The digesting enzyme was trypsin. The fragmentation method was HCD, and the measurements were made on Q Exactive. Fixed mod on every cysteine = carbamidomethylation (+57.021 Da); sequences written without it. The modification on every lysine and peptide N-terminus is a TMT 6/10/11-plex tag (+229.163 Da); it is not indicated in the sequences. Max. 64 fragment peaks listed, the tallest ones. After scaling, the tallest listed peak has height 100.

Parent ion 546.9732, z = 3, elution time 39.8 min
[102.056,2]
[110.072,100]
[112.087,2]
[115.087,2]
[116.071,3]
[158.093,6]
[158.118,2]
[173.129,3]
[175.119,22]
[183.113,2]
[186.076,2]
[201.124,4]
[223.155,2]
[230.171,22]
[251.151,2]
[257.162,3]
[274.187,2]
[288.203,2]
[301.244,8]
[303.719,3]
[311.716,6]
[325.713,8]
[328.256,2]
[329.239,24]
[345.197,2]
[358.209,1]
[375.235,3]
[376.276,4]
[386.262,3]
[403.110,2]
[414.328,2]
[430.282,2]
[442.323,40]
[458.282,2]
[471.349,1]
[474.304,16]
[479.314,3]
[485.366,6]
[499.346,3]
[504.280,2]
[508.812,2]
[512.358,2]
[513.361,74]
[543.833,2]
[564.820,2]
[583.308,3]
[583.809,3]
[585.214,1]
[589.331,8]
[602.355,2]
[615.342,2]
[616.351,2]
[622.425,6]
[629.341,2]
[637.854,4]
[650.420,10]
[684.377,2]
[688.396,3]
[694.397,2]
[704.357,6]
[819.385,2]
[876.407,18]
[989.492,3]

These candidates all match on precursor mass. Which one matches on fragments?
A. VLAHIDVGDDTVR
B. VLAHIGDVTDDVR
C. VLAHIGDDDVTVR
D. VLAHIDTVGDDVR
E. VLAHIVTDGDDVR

Option C.

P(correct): 99%
Peak identities: 110.072 = immonium H; 112.087 = immonium R-NH3; 158.093 = y1-NH3; 173.129 = int VT-CO; 175.119 = y1; 183.113 = int VT-H2O; 201.124 = int VT; 223.155 = int HI-CO; 230.171 = tag ion; 251.151 = int HI; 257.162 = y2-NH3; 274.187 = y2; 301.244 = a1; 325.713 = b4 2+; 329.239 = b1; 358.209 = y3-NH3; 375.235 = y3; 403.110 = int GDDD; 414.328 = a2; 442.323 = b2; 474.304 = y4; 485.366 = a3; 513.361 = b3; 583.308 = b9 2+; 583.809 = b9 2+ M+1; 589.331 = y5; 622.425 = a4; 650.420 = b4; 704.357 = y6; 819.385 = y7; 876.407 = y8; 989.492 = y9